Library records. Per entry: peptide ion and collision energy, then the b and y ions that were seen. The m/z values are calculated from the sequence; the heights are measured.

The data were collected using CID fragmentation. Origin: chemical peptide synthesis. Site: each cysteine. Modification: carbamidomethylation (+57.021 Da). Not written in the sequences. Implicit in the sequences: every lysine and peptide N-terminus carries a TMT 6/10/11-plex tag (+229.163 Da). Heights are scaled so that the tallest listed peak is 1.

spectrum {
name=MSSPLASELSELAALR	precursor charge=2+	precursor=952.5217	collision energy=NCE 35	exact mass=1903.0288
  359.240=0.030 <y(3)+>
  361.211=0.200 <b(1)+>
  430.277=0.070 <y(4)+>
  448.243=0.250 <b(2)+>
  535.275=0.410 <b(3)+>
  543.361=0.260 <y(5)+>
  544.801=0.060 <y(10)++>
  632.328=0.030 <b(4)+>
  672.404=0.100 <y(6)+>
  685.388=0.020 <y(13)++>
  728.904=0.020 <y(14)++>
  745.412=0.330 <b(5)+>
  759.436=0.150 <y(7)+>
  772.420=0.020 <y(15)++>
  816.449=0.450 <b(6)+>
  872.520=0.360 <y(8)+>
  903.481=0.170 <b(7)+>
  1001.563=0.140 <y(9)+>
  1032.523=0.350 <b(8)+>
  1088.595=0.440 <y(10)+>
  1145.607=0.180 <b(9)+>
  1159.632=0.340 <y(11)+>
  1232.639=0.070 <b(10)+>
  1272.716=0.090 <y(12)+>
  1361.682=0.200 <b(11)+>
  1369.769=1.000 <y(13)+>
  1456.801=0.290 <y(14)+>
  1474.766=0.080 <b(12)+>
  1543.833=0.480 <y(15)+>
  1545.803=0.160 <b(13)+>
  1616.840=0.090 <b(14)+>
  1729.924=0.090 <b(15)+>
}

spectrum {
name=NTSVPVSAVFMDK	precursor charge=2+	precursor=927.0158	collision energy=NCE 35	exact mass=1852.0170
  344.213=0.050 <b(1)+>
  376.276=0.270 <y(1)+>
  445.261=0.080 <b(2)+>
  470.262=0.020 <y(6)++>
  491.303=0.050 <y(2)+>
  532.293=0.340 <b(3)+>
  622.343=0.070 <y(3)+>
  631.361=0.430 <b(4)+>
  728.414=0.020 <b(5)+>
  769.412=0.160 <y(4)+>
  827.482=0.080 <b(6)+>
  868.480=0.070 <y(5)+>
  939.517=0.060 <y(6)+>
  985.552=0.050 <b(8)+>
  1026.549=0.130 <y(7)+>
  1084.620=0.090 <b(9)+>
  1125.618=0.030 <y(8)+>
  1222.670=1.000 <y(9)+>
  1231.688=0.050 <b(10)+>
  1321.739=0.070 <y(10)+>
  1362.729=0.030 <b(11)+>
  1408.771=0.060 <y(11)+>
  1477.756=0.190 <b(12)+>
  1509.818=0.050 <y(12)+>
}

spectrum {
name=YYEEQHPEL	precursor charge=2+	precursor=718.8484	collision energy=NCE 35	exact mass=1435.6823
  248.132=0.020 <y(4)++>
  261.145=0.010 <y(2)+>
  358.197=0.420 <y(3)+>
  393.234=0.020 <b(1)+>
  495.256=0.040 <y(4)+>
  540.253=0.330 <b(6)++>
  556.297=0.030 <b(2)+>
  588.780=0.100 <b(7)++>
  623.315=0.070 <y(5)+>
  653.301=0.570 <b(8)++>
  685.339=0.120 <b(3)+>
  752.357=0.030 <y(6)+>
  814.382=0.210 <b(4)+>
  881.400=0.010 <y(7)+>
  942.441=0.420 <b(5)+>
  1044.463=0.020 <y(8)+>
  1079.500=1.000 <b(6)+>
}

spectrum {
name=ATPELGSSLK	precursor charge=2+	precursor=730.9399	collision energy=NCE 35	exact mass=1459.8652
  301.207=0.300 <b(1)+>
  376.276=0.240 <y(1)+>
  402.255=0.510 <b(2)+>
  489.360=0.090 <y(2)+>
  530.316=0.020 <y(8)++>
  576.392=0.110 <y(3)+>
  580.840=0.030 <y(9)++>
  628.350=0.330 <b(4)+>
  663.424=0.110 <y(4)+>
  720.445=0.250 <y(5)+>
  741.434=0.130 <b(5)+>
  798.456=0.070 <b(6)+>
  833.529=0.320 <y(6)+>
  885.488=0.060 <b(7)+>
  962.572=0.040 <y(7)+>
  972.520=0.080 <b(8)+>
  1059.625=1.000 <y(8)+>
  1085.604=0.100 <b(9)+>
  1160.672=0.220 <y(9)+>
}

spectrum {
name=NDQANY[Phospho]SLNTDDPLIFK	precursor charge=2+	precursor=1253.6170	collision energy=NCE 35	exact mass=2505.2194
  376.276=0.040 <y(1)+>
  459.240=0.120 <b(2)+>
  523.344=0.160 <y(2)+>
  587.299=0.050 <b(3)+>
  636.428=0.080 <y(3)+>
  658.336=0.050 <b(4)+>
  749.512=0.010 <y(4)+>
  772.379=0.050 <b(5)+>
  846.565=1.000 <y(5)+>
  960.471=0.010 <y(14)++>
  961.592=0.280 <y(6)+>
  1015.408=0.060 <b(6)+>
  1076.619=0.040 <y(7)+>
  1102.440=0.020 <b(7)+>
  1177.667=0.060 <y(8)+>
  1215.524=0.060 <b(8)+>
  1291.710=0.060 <y(9)+>
  1329.567=0.050 <b(9)+>
  1404.794=0.030 <y(10)+>
  1430.615=0.010 <b(10)+>
  1491.826=0.060 <y(11)+>
  1545.642=0.230 <b(11)+>
  1660.669=0.560 <b(12)+>
  1734.855=0.020 <y(12)+>
  1848.898=0.020 <y(13)+>
  1870.806=0.030 <b(14)+>
  1919.935=0.020 <y(14)+>
  1983.890=0.050 <b(15)+>
}

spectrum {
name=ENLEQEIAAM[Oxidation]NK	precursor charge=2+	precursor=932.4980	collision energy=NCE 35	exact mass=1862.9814
  359.213=0.130 <b(1)+>
  376.276=0.200 <y(1)+>
  473.256=0.190 <b(2)+>
  490.319=0.160 <y(2)+>
  586.340=0.210 <b(3)+>
  637.354=0.110 <y(3)+>
  708.391=0.200 <y(4)+>
  715.382=1.000 <b(4)+>
  779.428=0.390 <y(5)+>
  843.441=0.340 <b(5)+>
  892.512=0.820 <y(6)+>
  972.484=0.610 <b(6)+>
  1021.555=0.140 <y(7)+>
  1085.568=0.860 <b(7)+>
  1149.614=0.220 <y(8)+>
  1156.605=0.450 <b(8)+>
  1227.642=0.340 <b(9)+>
  1278.656=0.100 <y(9)+>
  1374.677=0.080 <b(10)+>
  1391.740=0.050 <y(10)+>
  1488.720=0.070 <b(11)+>
  1505.783=0.070 <y(11)+>
}